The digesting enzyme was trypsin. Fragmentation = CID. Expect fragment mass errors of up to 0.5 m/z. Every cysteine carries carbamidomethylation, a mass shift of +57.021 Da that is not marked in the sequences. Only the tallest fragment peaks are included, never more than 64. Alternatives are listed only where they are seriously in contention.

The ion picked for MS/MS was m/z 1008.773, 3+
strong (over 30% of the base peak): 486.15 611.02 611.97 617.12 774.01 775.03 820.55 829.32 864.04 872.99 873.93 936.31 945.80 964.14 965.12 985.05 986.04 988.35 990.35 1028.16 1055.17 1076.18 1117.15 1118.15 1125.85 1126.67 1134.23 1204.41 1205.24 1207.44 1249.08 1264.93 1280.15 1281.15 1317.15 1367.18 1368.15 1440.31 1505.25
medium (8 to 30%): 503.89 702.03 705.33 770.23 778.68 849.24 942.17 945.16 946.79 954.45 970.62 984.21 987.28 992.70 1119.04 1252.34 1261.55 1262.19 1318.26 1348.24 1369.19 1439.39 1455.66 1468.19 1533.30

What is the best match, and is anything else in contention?
M(ox)NELLSEEGKDFFTSYDEVYDSFDK [secure]

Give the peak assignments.
y5 611.02, y6 774.01, y7 872.99, y9 1117.15, y10 1280.15, y11 1367.18, y12 1468.19, y20++ 1204.41, y22++ 1317.15, b4 503.89, b5 617.12, b12++ 705.33, b13++ 778.68, b14++ 829.32, b16++ 954.45, b18++ 1076.18, b19++ 1125.85, b20++ 1207.44, b21++ 1264.93, y8-H2O 984.21, b13-NH3++ or b13-H2O++ 770.23, b8-NH3 or b16-H2O++ 945.16, y21-NH3++ or y21-H2O++ 1252.34, b11 or y10-H2O 1262.19, b24++ or y24++ 1439.39, y6 13C 775.03, y7 13C 873.93, y9 13C 1118.15, y10 13C 1281.15, y11 13C 1368.15

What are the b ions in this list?
b4, b5, b12, b13, b14, b16, b18, b19, b20 and b21.